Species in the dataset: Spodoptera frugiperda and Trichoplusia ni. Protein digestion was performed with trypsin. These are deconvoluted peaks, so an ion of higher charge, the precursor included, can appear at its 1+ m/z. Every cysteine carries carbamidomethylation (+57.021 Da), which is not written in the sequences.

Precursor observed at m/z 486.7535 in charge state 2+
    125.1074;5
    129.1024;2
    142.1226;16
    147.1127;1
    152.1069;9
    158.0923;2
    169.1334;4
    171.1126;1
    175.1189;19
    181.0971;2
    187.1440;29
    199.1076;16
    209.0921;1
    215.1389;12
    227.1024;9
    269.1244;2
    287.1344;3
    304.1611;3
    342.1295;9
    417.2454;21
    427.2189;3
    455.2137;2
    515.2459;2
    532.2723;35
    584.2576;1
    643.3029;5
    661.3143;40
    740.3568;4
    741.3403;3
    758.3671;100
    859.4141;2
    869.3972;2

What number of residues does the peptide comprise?
Peptide length = 8 residues.

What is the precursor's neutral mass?
971.492 Da. Working: subtract the proton mass 1.00728 from the m/z, then multiply by 2.

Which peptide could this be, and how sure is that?
LTPEDIER - firm, 99%

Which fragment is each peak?
y1-NH3+ = 158.09, int(TP-CO) = 171.11, y1+ = 175.12, int(TP-H2O) = 181.10, a2+ = 187.14, int(TP) = 199.11, int(PE-H2O) = 209.09, b2+ = 215.14, int(PE) = 227.10, y2-NH3+ = 287.13, y2+ = 304.16, int(PED) = 342.13, y3+ = 417.25, int(PEDI) = 455.21, y4-NH3+ = 515.25, y4+ = 532.27, int(PEDIE) = 584.26, y5-H2O+ = 643.30, y5+ = 661.31, y6-H2O+ = 740.36, y6-NH3+ = 741.34, y6+ = 758.37, y7+ = 859.41

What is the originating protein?
Endoplasmic reticulum chaperone BIP (SFRICE016243.2, A0A2H1WX17, Spodoptera frugiperda), residues 535 to 542; the same sequence is also encoded elsewhere (other genes: 4).

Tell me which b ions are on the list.
b2.